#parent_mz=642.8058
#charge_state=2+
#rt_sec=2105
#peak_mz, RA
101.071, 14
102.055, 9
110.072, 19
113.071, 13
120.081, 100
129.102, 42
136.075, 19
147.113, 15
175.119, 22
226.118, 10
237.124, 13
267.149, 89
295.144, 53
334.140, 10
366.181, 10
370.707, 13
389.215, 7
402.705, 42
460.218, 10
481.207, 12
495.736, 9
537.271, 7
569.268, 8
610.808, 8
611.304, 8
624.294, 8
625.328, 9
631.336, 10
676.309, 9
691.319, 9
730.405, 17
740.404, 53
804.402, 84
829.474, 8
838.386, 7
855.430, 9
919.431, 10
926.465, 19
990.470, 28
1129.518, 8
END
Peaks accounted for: 101.07 Q immonium, 102.06 E immonium, 120.08 F immonium, 129.10 y1-18, 147.11 y1, 267.15 a2, 295.14 b2, 334.14 FAD internal, 366.18 b3, 370.71 y6-64^2+, 402.71 y6^2+, 460.22 y7^2+, 481.21 b4, 495.74 y8^2+, 537.27 y9-64^2+, 569.27 y9^2+, 610.81 precursor-64^2+, 611.30 precursor-64^2+ iso1, 740.40 y6-64, 804.40 y6, 855.43 y7-64, 919.43 y7, 926.47 y8-64, 990.47 y8
Shortlist:
- FFADPEM[+15.9949]QRK, probability 0.99
Mass error: +0.1 ppm | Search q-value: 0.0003 | Order taken from the database: P5-R9

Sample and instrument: The enzyme used for digestion was trypsin. Data were collected with HCD fragmentation on Orbitrap Fusion.